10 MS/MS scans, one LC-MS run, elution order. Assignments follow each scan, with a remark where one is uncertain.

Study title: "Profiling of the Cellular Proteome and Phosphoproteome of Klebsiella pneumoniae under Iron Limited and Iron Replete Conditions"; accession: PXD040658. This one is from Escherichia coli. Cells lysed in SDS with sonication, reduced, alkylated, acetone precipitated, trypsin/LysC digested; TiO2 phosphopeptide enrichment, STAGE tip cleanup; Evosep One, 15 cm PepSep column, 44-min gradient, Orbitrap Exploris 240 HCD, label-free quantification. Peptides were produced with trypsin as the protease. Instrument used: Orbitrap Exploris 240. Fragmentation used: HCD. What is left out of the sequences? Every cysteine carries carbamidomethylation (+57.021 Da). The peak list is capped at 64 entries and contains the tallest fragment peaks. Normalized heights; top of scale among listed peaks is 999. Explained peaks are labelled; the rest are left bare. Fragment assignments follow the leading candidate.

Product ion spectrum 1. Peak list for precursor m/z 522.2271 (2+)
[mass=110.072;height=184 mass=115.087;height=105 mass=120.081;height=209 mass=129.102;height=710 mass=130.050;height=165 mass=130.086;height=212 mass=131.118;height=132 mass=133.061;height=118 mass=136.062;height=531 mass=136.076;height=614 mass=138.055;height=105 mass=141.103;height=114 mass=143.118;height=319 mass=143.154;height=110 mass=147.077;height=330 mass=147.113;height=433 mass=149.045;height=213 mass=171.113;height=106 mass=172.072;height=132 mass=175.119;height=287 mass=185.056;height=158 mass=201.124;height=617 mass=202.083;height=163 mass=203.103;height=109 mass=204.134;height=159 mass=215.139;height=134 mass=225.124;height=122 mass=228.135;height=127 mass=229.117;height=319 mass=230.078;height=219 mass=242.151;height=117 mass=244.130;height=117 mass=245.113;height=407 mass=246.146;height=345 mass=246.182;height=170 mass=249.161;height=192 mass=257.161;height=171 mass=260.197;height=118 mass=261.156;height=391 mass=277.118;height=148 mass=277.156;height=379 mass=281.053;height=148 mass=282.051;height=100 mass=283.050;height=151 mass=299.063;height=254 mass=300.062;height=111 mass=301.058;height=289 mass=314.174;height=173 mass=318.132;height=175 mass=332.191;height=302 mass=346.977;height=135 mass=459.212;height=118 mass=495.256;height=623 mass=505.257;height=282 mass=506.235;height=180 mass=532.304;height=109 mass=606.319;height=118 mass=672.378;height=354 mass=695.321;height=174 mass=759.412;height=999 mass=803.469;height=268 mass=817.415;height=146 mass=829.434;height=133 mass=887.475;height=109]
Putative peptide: unassigned

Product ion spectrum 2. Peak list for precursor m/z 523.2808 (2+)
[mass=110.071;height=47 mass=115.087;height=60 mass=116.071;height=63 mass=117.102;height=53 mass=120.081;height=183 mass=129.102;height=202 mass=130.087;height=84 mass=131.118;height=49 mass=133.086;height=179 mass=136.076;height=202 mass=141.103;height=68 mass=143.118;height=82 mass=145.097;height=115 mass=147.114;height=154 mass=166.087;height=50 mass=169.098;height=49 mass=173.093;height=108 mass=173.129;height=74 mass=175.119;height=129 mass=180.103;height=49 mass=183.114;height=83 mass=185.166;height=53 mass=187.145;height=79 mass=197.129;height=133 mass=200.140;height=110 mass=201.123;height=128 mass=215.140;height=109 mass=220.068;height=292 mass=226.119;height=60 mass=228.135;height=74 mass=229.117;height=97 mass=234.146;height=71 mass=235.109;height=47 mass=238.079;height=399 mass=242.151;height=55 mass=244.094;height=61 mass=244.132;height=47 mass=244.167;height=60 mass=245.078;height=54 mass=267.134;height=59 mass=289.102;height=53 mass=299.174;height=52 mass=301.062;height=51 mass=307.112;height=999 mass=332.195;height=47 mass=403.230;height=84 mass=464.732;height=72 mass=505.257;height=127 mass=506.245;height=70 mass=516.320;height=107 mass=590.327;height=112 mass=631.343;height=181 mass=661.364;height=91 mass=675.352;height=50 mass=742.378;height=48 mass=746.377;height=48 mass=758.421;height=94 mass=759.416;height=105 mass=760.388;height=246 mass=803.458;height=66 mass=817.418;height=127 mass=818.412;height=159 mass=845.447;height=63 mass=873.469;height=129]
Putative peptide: unidentified

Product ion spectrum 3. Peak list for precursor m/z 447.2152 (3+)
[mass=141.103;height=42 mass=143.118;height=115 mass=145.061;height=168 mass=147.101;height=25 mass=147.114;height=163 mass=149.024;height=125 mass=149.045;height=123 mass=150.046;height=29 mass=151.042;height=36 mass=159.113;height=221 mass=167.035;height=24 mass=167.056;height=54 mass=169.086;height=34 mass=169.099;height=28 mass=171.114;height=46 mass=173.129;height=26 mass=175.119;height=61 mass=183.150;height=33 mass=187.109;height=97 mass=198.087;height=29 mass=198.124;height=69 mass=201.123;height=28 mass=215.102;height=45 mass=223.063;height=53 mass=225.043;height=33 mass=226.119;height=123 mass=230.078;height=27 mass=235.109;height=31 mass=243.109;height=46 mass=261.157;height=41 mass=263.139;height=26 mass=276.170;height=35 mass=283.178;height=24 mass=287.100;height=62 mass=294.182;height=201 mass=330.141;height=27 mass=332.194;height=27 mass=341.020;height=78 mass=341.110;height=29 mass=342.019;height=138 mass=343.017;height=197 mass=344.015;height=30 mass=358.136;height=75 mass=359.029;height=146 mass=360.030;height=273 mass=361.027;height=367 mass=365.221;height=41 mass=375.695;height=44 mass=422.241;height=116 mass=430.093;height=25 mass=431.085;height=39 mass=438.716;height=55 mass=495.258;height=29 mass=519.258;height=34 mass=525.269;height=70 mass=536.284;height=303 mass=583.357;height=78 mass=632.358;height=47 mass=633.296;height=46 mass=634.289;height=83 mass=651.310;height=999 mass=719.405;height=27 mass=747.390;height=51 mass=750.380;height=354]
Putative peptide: no reliable match
A peptide near this m/z would explain some peaks: GSVDNGAFK (2+), giving 145.061 b2; 147.114 y1; 294.182 y2; 365.221 y3; 422.241 y4; 536.284 y5; 651.310 y6; 750.380 y7

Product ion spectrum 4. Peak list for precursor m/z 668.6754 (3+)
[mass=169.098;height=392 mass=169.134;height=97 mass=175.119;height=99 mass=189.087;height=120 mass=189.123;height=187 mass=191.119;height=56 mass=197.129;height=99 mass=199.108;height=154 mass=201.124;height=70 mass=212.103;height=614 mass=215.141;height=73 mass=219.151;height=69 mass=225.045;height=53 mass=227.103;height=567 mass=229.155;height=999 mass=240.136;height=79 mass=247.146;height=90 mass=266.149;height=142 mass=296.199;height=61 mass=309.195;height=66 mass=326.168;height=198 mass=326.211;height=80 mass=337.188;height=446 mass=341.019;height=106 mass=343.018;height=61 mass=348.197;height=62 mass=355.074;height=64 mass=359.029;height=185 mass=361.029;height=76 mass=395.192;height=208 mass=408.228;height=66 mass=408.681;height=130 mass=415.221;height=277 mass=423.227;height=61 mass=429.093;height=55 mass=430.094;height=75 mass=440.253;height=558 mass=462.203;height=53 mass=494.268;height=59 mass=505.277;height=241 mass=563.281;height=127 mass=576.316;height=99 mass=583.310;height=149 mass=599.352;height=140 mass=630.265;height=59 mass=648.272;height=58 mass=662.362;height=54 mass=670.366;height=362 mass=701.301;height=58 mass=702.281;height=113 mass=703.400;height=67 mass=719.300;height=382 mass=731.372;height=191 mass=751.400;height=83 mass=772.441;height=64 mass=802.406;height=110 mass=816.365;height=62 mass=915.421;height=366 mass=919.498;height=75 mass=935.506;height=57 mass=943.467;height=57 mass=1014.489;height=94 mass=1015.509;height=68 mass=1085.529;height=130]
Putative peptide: none found

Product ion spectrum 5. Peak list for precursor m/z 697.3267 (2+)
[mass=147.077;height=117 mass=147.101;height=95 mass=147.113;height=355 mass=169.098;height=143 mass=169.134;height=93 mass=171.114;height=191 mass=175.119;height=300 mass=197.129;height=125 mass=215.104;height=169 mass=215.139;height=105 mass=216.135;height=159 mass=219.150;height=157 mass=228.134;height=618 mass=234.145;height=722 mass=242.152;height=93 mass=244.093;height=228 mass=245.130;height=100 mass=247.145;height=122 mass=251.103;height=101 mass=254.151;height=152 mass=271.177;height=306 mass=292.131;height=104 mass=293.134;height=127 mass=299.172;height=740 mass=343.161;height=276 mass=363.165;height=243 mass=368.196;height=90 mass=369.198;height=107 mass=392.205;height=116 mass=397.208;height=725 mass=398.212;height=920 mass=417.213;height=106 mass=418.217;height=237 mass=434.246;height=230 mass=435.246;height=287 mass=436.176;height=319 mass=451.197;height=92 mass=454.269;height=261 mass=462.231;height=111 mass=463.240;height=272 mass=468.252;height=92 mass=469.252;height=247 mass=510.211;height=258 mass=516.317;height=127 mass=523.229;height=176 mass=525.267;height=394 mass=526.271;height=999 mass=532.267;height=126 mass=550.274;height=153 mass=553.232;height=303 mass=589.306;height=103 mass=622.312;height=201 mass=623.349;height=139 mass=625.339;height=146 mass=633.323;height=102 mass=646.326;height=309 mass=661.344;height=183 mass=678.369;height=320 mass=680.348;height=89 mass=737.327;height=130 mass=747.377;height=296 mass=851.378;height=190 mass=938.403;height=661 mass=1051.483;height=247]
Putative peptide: no confident match

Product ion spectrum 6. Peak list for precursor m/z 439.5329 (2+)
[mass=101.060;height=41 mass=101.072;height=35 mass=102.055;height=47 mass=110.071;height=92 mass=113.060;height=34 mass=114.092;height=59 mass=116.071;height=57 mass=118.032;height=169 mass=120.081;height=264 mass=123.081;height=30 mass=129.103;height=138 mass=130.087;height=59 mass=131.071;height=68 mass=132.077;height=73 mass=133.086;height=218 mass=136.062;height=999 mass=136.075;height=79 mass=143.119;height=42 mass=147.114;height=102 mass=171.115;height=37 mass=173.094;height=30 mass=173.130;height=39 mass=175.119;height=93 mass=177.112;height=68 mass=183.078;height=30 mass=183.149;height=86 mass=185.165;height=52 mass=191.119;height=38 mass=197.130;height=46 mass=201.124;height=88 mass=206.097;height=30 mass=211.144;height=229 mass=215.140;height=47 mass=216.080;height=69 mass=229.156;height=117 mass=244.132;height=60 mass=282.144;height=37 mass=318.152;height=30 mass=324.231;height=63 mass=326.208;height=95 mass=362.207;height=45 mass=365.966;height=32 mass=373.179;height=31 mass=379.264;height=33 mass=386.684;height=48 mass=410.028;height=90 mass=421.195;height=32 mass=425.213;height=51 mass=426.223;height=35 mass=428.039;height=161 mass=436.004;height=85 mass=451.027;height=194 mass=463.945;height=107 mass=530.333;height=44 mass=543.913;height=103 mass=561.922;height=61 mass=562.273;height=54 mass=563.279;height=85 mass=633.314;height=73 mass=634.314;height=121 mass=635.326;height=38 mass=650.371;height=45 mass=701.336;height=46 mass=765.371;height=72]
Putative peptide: none found

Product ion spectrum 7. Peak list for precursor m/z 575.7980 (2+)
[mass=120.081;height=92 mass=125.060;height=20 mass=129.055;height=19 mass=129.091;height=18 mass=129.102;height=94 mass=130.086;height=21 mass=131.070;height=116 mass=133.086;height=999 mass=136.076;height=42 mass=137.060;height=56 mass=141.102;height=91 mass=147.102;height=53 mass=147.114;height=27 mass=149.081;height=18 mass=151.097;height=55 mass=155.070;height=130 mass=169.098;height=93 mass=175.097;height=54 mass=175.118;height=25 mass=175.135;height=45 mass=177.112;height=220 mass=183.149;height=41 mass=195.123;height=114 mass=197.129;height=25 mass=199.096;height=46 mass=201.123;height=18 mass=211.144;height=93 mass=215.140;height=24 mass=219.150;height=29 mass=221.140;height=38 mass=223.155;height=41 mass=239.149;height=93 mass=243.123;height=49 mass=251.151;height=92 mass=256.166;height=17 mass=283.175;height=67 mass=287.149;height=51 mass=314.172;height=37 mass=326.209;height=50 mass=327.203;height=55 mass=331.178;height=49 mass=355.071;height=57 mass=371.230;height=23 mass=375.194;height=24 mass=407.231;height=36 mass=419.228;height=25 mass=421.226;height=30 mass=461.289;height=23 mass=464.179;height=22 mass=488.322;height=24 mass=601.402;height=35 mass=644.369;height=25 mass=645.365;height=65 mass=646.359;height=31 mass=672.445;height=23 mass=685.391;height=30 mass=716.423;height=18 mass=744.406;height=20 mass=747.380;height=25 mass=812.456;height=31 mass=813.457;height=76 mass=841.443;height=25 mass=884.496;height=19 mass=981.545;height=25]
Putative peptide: unidentified

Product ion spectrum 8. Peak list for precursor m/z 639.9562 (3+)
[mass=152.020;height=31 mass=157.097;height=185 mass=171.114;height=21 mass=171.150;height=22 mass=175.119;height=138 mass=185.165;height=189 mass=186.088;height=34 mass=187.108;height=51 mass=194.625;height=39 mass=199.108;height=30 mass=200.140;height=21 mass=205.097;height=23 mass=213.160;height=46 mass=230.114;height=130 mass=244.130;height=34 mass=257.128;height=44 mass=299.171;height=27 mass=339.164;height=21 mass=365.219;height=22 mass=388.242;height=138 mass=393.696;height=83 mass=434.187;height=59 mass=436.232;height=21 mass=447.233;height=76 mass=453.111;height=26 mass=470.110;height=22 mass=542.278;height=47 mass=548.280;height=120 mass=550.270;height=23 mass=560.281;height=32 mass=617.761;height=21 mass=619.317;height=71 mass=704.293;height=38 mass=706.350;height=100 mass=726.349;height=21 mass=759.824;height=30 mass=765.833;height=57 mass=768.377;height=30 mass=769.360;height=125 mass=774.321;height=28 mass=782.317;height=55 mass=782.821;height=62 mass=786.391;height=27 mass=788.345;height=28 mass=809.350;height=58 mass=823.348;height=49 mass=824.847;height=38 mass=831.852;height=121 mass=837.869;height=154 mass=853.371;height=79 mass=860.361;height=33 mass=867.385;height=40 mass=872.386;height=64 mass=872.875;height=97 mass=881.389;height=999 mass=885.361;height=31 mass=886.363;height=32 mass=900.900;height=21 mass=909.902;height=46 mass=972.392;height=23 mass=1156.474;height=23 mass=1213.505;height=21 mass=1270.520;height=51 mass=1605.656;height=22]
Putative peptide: no peptide assigned

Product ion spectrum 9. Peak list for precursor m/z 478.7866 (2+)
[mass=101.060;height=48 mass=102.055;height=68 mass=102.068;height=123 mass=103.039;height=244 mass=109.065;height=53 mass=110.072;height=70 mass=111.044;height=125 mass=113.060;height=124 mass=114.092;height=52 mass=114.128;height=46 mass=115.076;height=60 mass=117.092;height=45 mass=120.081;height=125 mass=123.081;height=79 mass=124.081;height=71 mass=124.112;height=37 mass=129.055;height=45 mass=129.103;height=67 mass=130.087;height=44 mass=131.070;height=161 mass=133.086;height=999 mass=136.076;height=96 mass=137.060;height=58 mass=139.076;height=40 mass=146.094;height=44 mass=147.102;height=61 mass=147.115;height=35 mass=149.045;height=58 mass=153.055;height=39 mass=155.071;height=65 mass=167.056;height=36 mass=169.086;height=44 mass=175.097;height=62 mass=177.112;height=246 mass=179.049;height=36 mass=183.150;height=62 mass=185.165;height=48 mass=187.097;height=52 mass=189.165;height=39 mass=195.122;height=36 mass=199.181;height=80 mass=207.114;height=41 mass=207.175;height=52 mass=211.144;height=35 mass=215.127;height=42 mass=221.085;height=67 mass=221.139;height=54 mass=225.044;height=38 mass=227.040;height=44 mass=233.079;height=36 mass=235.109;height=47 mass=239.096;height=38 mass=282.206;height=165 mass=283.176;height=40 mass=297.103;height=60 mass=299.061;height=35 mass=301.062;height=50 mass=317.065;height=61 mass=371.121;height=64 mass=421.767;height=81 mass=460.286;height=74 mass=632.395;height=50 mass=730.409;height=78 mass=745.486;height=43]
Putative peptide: unidentified

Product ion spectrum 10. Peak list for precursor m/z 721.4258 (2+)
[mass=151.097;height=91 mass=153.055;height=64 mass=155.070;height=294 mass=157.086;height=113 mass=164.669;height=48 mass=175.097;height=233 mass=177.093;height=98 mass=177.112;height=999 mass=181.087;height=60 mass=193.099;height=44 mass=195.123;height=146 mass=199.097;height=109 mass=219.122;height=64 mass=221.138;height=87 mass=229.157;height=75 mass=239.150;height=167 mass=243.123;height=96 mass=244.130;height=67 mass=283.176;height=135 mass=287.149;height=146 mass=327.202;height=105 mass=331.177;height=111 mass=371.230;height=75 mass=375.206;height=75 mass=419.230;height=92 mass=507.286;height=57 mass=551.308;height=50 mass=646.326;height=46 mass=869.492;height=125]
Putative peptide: unassigned